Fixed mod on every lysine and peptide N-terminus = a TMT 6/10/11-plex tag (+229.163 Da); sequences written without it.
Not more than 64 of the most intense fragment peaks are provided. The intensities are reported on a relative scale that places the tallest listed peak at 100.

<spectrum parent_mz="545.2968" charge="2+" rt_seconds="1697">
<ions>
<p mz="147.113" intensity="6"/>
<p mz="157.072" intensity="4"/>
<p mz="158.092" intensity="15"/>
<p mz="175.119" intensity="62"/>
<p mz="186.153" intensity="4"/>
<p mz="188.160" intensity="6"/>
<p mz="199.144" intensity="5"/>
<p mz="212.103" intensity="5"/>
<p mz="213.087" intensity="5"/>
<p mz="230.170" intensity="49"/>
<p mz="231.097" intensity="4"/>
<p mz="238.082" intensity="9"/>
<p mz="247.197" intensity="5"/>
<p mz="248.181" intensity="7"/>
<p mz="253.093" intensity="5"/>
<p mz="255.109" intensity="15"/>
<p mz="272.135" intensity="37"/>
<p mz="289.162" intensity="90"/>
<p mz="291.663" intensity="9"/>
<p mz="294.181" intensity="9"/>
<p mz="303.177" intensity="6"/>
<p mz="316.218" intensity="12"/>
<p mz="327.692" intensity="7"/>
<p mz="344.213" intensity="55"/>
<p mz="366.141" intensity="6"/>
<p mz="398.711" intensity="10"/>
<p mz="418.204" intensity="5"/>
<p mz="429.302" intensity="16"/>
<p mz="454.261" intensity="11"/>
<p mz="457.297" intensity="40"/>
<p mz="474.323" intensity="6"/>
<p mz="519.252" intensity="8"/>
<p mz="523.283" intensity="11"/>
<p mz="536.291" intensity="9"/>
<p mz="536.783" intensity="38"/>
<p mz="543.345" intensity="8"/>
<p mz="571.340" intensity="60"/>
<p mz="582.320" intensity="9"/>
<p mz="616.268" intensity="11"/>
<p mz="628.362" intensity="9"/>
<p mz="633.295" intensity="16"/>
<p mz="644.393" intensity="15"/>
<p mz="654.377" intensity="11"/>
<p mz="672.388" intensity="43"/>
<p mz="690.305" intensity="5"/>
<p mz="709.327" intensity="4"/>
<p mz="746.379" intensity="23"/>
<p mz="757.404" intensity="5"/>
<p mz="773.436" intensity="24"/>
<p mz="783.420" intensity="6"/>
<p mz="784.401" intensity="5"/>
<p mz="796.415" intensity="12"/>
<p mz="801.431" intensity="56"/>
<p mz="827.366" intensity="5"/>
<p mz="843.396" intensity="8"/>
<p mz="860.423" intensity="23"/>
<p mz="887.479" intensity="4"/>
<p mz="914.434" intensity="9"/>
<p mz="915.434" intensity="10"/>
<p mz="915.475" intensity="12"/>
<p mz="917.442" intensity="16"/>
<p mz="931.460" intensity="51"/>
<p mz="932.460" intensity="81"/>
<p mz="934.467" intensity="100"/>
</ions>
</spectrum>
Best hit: NLNTENR
Posterior probability: 0.99
Molecular formula: C41[13C]4H77N14[15N]O16
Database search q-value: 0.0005
From protein: Muscle-specific protein 300 kDa (Msp300, M9MRD1)
Precursor neutral mass: 1088.579 Da
Peak annotations:
y2 289.162
y1 175.119
b3 571.340
b5 801.431
b1 344.213
tag ion 230.170
b4 672.388
b2 457.297
prec-NH3++ 536.783
y2-NH3 272.135
a5 773.436
y6 746.379
y5 633.295
a2 429.302
a4 644.393
y1-NH3 158.092
a1 316.218
b6 915.475
b4-H2O 654.377
y5-NH3 616.268
prec-H2O++ 536.291
y4 519.252
a3 543.345
b5-H2O 783.420
b5-NH3 784.401
y3 418.204
internal TE-H2O 213.087
internal TE 231.097
a6 887.479

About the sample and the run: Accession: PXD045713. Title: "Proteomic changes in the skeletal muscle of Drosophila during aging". The biological material was derived from Drosophila melanogaster. Recorded for this sample: run type: fraction series; strain: w1118; material: thorax (skeletal muscle), male; mixed conditions: age 1 week and 8 weeks; fraction: 8. Enzyme: trypsin. Fragmentation was carried out by HCD, with Orbitrap Fusion as the instrument.